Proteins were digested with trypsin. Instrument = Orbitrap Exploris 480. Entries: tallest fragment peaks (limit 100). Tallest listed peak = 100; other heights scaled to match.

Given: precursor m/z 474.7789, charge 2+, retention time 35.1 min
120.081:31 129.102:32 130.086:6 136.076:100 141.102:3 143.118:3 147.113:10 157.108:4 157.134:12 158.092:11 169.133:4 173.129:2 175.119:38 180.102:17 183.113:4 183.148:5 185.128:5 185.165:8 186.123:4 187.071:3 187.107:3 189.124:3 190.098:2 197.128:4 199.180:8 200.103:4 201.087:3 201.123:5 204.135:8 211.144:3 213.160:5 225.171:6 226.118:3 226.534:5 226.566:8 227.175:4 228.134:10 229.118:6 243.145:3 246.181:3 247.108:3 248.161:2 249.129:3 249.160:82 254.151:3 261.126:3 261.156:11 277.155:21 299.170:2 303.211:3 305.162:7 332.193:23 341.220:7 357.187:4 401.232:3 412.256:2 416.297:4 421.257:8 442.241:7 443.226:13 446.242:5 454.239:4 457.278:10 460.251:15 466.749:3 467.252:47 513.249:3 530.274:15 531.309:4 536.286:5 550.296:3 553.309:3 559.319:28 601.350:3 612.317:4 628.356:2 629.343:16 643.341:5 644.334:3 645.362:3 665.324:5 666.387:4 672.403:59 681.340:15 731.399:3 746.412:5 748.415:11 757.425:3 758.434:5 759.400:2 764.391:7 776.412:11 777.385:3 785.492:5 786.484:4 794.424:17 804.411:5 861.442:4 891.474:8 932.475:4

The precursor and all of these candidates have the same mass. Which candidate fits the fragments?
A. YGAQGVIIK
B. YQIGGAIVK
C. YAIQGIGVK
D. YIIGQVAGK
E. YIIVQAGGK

The peptide is YIIVQAGGK (E). Matched b and y ions: 2 for A, 3 for B, 3 for C, 6 for D and 9 for E.

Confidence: 99%
Assignments: 129.102 y1-H2O+, 130.086 y1-NH3+, 136.076 imm(Y), 147.113 y1+, 186.123 y2-H2O+, 187.107 y2-NH3+, 204.135 y2+, 243.145 y3-H2O+, 249.160 a2+, 261.156 y3+, 277.155 b2+, 299.170 VQA internal, 332.193 y4+, 341.220 IVQ internal, 412.256 IVQA internal, 443.226 y5-NH3+, 460.251 y5+, 559.319 y6+, 672.403 y7+, 785.492 y8+
Likely also present: RIMEVFR (2+, m/z 475.77): 175.119 y1+, 401.232 b3+, 421.257 y3+, 530.274 b4+, 550.296 y4+, 629.343 b5+, 681.340 y5+, 776.412 b6+, 794.424 y6+